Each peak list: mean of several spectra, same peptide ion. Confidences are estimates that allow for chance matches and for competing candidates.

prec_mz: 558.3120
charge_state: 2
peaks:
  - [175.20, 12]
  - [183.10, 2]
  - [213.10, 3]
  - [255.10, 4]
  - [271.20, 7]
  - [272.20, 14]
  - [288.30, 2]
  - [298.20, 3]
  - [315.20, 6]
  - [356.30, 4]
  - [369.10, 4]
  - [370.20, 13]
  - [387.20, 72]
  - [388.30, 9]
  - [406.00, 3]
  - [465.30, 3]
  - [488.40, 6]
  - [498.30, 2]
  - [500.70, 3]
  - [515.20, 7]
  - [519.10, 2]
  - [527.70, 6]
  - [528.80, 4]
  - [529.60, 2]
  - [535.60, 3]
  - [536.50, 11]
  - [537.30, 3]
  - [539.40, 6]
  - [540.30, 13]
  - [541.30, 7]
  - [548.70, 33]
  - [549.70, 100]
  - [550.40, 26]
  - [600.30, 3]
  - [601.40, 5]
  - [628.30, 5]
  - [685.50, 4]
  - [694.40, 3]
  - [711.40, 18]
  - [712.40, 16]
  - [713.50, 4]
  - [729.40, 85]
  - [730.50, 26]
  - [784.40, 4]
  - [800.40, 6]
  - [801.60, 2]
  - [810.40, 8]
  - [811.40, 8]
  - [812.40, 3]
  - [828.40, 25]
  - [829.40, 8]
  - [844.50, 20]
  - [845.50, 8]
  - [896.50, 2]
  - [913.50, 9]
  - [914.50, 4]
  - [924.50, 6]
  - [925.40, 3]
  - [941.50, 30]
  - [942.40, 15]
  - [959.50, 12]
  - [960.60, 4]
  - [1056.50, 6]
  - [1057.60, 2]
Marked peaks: 175.20 = y1 +R | 288.30 = y2 +I | 488.40 = y4 +TV | 601.40 = y5 +I | 844.50 = y7 +DQ | 959.50 = y8 +D | 272.20 = b2 +RD | 515.20 = b4 +DQ | 628.30 = b5 +I | 828.40 = b7 +TV | 941.50 = b8 +I | 271.20 = y2-NH3 | 255.10 = b2-NH3 | 369.10 = b3-H2O | 810.40 = b7-H2O | 924.50 = b8-NH3 | 600.30 = a5 | 800.40 = a7 | 913.50 = a8 | 370.20 = b3-NH3 or y3-NH3 | 387.20 = b3 or y3 | 711.40 = b6-H2O or y6-H2O | 729.40 = y6 or b6 | 549.70 = parent-H2O²⁺ | 829.40 = b7 M+1 | 845.50 = y7 M+1 | 925.40 = b8-NH3 M+1 | 942.40 = b8 M+1 | 960.60 = y8 M+1
Putative peptide: RDDQITVIR
Probability correct: 99%
PTMs: none
Elemental formula: C46H82N16O16
Matched intensity: 68%
Protein: Large ribosomal subunit protein uL24 (rpl26, P78946)
Location: 51-59
Species: Schizosaccharomyces pombe

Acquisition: The sample was taken from Schizosaccharomyces pombe. The data were collected using CID fragmentation. Low-resolution MS/MS; allow 0.5 m/z on fragment masses.